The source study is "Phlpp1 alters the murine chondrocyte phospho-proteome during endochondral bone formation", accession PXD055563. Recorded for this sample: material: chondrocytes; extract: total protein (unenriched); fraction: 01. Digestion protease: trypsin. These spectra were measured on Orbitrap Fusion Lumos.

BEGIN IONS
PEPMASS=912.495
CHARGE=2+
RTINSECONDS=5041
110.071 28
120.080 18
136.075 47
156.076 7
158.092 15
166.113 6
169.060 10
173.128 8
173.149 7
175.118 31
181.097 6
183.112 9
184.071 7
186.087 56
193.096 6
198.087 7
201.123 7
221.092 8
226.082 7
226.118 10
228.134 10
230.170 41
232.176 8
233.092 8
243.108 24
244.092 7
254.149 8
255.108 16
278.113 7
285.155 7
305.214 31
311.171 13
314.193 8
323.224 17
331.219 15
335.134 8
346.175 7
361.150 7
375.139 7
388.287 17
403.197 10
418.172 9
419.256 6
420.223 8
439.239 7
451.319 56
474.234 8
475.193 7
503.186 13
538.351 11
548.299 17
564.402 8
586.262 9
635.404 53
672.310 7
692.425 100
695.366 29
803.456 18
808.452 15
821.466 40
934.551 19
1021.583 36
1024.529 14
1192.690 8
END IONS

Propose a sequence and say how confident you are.
1. NAGYGGLGLSIEGPSK[+304.2071] (0.99)

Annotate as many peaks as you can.
136.075: imm Y, 158.092: a2, 169.060: b2-NH3, 173.128: int LS-CO, 183.112: int LS-H2O, 186.087: b2, 193.096: int GY-CO, 201.123: int LS, 221.092: int GY, 226.082: b3-NH3, 228.134: int GGL, 243.108: b3, 278.113: int GYG, 285.155: int GGLG, 305.214: cleaved tag, 335.134: int GYGG, 451.319: y1, 503.186: b6-NH3, 538.351: y2, 635.404: y3, 672.310: b8-H2O, 692.425: y4, 803.456: y5-H2O, 821.466: y5, 934.551: y6, 1021.583: y7

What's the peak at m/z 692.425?
Peak m/z 692.425 -> y4: the last 4 residues (GPSK), charge 1+.

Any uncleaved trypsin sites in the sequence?
Missed cleavages: none.